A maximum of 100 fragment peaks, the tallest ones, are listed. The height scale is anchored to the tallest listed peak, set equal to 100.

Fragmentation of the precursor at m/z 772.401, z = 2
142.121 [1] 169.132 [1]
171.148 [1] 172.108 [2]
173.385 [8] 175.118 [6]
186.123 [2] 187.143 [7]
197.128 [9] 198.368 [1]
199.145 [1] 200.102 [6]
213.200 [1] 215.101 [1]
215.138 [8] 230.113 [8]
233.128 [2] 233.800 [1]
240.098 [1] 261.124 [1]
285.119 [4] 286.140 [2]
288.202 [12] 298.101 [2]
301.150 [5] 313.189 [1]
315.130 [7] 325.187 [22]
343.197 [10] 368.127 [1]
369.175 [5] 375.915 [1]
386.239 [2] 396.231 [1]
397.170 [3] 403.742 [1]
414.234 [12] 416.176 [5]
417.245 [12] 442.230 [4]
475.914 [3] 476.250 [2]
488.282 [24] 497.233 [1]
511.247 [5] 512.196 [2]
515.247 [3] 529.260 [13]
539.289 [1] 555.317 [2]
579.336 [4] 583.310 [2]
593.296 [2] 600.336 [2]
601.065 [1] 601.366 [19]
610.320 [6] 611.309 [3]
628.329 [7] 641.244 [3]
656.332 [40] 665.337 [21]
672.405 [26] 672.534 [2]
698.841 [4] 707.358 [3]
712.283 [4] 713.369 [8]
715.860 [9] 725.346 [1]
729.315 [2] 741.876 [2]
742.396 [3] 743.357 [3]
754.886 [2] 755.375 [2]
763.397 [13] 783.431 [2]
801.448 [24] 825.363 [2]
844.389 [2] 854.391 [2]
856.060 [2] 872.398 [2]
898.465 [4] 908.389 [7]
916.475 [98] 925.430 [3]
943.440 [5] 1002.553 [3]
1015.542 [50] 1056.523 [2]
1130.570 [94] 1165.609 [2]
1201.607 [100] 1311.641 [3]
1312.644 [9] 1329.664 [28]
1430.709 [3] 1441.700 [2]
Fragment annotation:
- 172.108: int. QA-CO
- 175.118: y1
- 187.143: a2
- 197.128: b2-H2O
- 200.102: int. QA
- 215.101: int. DV
- 215.138: b2
- 230.113: int. TQ
- 286.140: int. ADV
- 288.202: y2
- 301.150: int. TQA
- 315.130: int. QAD
- 325.187: b3-H2O
- 343.197: b3
- 386.239: a4
- 414.234: b4
- 416.176: int. TQAD
- 417.245: y3
- 488.282: y4
- 511.247: b5-H2O
- 529.260: b5
- 600.336: a6
- 601.366: y5
- 610.320: b6-H2O
- 611.309: b6-NH3
- 628.329: b6
- 656.332: y12-H2O 2+
- 665.337: y12 2+
- 672.405: y6
- 715.860: y13 2+
- 725.346: b7-H2O
- 743.357: b7
- 763.397: p-H2O 2+
- 783.431: y7-H2O
- 801.448: y7
- 854.391: b8-H2O
- 872.398: b8
- 898.465: y8-H2O
- 916.475: y8
- 925.430: b9-H2O
- 943.440: b9
- 1015.542: y9
- 1056.523: b10
- 1130.570: y10
- 1201.607: y11
- 1311.641: y12-H2O
- 1312.644: y12-NH3
- 1329.664: y12
- 1430.709: y13
Candidate peptides:
#1 LTQADVDEALAEIR, probability 99%
Chemical formula: C65H110N18O25
Intensity explained: 86%
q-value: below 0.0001

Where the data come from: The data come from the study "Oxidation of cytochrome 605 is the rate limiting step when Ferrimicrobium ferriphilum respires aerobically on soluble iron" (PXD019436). Organism(s): Ferrimicrobium acidiphilum DSM 19497. Sample conditions: strain: DSM 19497; material: cells. Digestion: trypsin. Fragment spectra were generated by HCD and measured on Orbitrap Fusion.